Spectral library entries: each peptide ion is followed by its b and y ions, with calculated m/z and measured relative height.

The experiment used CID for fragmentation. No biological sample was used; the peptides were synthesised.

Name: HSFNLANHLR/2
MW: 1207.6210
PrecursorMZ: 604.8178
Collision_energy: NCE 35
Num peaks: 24
175.119 5 y1
225.098 34 b2
288.203 11 y2
300.150 1 b5++
305.675 1 y5++
362.217 2 y6++
372.167 7 b3
419.238 5 y7++
425.262 10 y3
461.220 2 b8++
486.210 11 b4
492.772 5 y8++
536.288 80 y9++
539.305 32 y4
599.294 8 b5
610.342 23 y5
670.331 12 b6
723.426 25 y6
784.374 8 b7
837.469 45 y7
921.433 8 b8
984.537 100 y8
1034.517 17 b9
1071.569 46 y9

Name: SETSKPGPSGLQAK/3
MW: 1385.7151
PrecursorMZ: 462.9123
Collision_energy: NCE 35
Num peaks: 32
147.113 1 y1
173.608 1 y3++
217.082 22 b2
218.150 2 y2
302.177 1 y6++
315.658 1 b6++
318.130 3 b3
344.169 1 b7++
346.208 1 y3
350.703 1 y7++
379.214 1 y8++
392.695 1 b8++
405.162 1 b4
427.740 5 y9++
436.211 1 b9++
459.293 1 y4
491.788 3 y10++
516.314 1 y5
521.264 1 b11++
533.257 1 b5
535.304 18 y11++
585.828 100 y12++
603.346 1 y6
620.812 1 b13++
630.309 1 b6
650.349 1 y13++
687.331 1 b7
700.399 1 y7
757.420 1 y8
784.384 1 b8
854.473 1 y9
982.568 1 y10

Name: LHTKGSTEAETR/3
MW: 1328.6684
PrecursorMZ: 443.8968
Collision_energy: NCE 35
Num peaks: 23
175.119 3 y1
238.627 2 y4++
251.150 21 b2
269.161 1 b5++
276.167 22 y2
352.198 1 b3
363.201 1 b7++
397.188 6 y7++
405.209 22 y3
425.699 100 y8++
427.722 28 b8++
463.241 5 b9++
476.246 18 y4
527.762 21 b10++
540.270 72 y10++
605.289 10 y5
608.799 8 y11++
624.346 1 b6
706.337 1 y6
793.369 1 y7
850.390 7 y8
925.474 1 b9
978.485 1 y9

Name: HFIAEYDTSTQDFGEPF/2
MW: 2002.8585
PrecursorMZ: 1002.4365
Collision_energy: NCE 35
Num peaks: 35
285.135 1 b2
392.182 2 y3
398.219 2 b3
449.203 6 y4
469.256 4 b4
489.222 1 b8++
583.262 2 b10++
596.271 6 y5
598.298 8 b5
647.291 1 b11++
704.804 3 b12++
711.298 7 y6
761.362 12 b6
778.339 8 b13++
806.849 4 b14++
839.357 6 y7
871.371 25 b15++
876.389 16 b7
919.897 12 b16++
940.405 14 y8
977.436 16 b8
1027.437 6 y9
1064.468 11 b9
1128.484 12 y10
1165.516 6 b10
1243.511 2 y11
1293.575 14 b11
1406.575 4 y12
1408.602 12 b12
1535.617 2 y13
1555.670 17 b13
1606.654 2 y14
1612.691 5 b14
1719.738 1 y15
1741.734 100 b15

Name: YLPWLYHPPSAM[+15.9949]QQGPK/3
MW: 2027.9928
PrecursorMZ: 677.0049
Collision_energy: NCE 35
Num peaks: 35
215.126 1 y4++
244.166 1 y2
277.155 8 b2
279.156 1 y5++
301.187 1 y3
374.207 1 b3
429.246 1 y4
431.708 1 y8++
480.234 1 y9++
487.250 1 b7++
528.761 4 y10++
535.777 1 b8++
557.304 1 y5
560.287 1 b4
584.303 1 b9++
597.290 2 y11++
627.819 1 b10++
704.340 1 y6
735.364 4 y13++
736.855 1 b12++
775.377 1 y7
800.884 1 b13++
828.404 6 y14++
836.434 2 b6
862.409 1 y8
864.914 1 b14++
876.930 100 y15++
893.424 2 b15++
933.472 1 y16++
973.493 1 b7
1056.514 1 y10
1167.599 1 b9
1193.573 1 y11
1254.631 1 b10
1325.668 1 b11

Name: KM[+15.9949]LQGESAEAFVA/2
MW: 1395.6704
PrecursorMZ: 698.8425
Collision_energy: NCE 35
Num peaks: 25
276.138 1 b2
336.192 1 y3
352.176 1 b6++
389.222 2 b3
407.229 1 y4
431.210 1 b8++
517.280 4 b4
531.250 4 b10++
536.271 1 y5
574.302 3 b5
604.784 50 b11++
607.309 1 y6
654.319 100 b12++
703.344 2 b6
790.376 1 b7
823.383 1 y8
861.413 2 b8
880.405 2 y9
990.456 5 b9
1008.463 1 y10
1061.493 8 b10
1121.547 1 y11
1208.562 10 b11
1268.583 7 y12
1307.630 1 b12

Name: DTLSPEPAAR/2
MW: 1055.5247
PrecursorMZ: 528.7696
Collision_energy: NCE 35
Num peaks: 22
175.119 1 y1
217.082 5 b2
246.156 1 y2
272.148 1 y5++
317.193 1 y3
320.674 9 y6++
330.166 8 b3
364.190 4 y7++
414.246 6 y4
417.198 58 b4
420.732 11 y8++
471.256 1 y9++
514.251 1 b5
543.289 1 y5
640.341 100 y6
643.293 3 b6
727.373 36 y7
740.346 1 b7
811.383 1 b8
840.457 11 y8
882.420 1 b9
941.505 1 y9

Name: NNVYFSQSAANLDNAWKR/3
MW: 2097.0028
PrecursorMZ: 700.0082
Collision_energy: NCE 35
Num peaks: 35
229.093 5 b2
245.150 1 y3++
303.214 1 y2
328.162 13 b3
337.690 1 y5++
395.204 1 y6++
451.746 1 y7++
489.293 1 y3
491.225 2 b4
508.767 1 y8++
544.286 1 y9++
560.330 1 y4
579.804 1 y10++
623.320 2 y11++
638.293 3 b5
674.373 1 y5
687.350 2 y12++
725.325 1 b6
730.866 13 y13++
789.400 1 y6
804.400 33 y14++
853.384 1 b7
885.932 100 y15++
902.484 1 y7
935.466 34 y16++
940.416 1 b8
962.453 1 b17++
992.487 1 y17++
1011.453 1 b9
1016.527 1 y8
1087.564 1 y9
1158.601 1 y10
1373.692 1 y12
1424.644 1 b13
1770.856 1 y15

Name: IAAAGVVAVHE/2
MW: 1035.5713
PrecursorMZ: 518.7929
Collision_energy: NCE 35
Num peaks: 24
148.060 1 y1
185.128 14 b2
256.166 23 b3
277.650 1 y5++
285.119 17 y2
327.184 20 y6++
327.203 20 b4
355.695 1 y7++
384.188 27 y3
384.224 27 b5
391.214 1 y8++
455.225 48 y4
462.251 2 y10++
483.293 38 b6
554.293 100 y5
582.361 24 b7
653.362 37 y6
653.398 37 b8
710.383 96 y7
752.466 15 b9
781.420 33 y8
852.457 84 y9
889.525 7 b10
923.495 10 y10